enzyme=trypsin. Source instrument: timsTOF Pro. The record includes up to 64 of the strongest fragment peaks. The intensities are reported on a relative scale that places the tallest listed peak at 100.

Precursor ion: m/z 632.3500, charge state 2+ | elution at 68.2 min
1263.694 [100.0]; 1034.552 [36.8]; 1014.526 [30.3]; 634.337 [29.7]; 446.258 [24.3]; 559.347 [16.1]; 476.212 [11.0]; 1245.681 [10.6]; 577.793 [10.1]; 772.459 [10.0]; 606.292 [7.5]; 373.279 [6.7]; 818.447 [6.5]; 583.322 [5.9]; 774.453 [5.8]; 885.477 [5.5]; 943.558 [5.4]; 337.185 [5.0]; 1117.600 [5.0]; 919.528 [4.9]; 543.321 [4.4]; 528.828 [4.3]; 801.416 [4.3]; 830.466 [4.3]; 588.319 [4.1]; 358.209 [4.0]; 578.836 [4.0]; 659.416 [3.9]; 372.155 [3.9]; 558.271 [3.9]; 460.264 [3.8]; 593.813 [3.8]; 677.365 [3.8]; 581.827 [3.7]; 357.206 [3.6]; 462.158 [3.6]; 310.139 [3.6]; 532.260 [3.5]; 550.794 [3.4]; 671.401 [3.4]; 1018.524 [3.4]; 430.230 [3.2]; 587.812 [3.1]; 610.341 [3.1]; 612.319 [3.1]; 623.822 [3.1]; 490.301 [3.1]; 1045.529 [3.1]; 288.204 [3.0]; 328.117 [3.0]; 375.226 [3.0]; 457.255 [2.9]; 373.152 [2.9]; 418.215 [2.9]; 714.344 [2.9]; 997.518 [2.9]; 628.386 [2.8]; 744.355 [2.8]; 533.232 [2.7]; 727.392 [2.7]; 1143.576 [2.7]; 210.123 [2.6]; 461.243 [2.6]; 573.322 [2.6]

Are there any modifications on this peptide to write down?
No, nothing to report.

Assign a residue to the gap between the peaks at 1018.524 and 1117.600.
The interval measures 99.076 and matches valine (V), residue mass 99.068.

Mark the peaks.
375.226 (y3 +EVK), 446.258 (y4 +A), 559.347 (y5 +I), 772.459 (y7 +NV), 919.528 (y8 +F), 460.264 (y8++), 1034.552 (y9 +D), 581.827 (y10++ +K), 606.292 (b5), 818.447 (b7 +VI), 1018.524 (b9 +AE), 1117.600 (b10 +V), 573.322 (y10-NH3++), 801.416 (b7-NH3), 550.794 (b10-NH3++), 1263.694 (precursor), 476.212 (int DFNV)

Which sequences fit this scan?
{"TKDFNVIAEVK": "99%"}

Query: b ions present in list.
b5, b7, b9 and b10.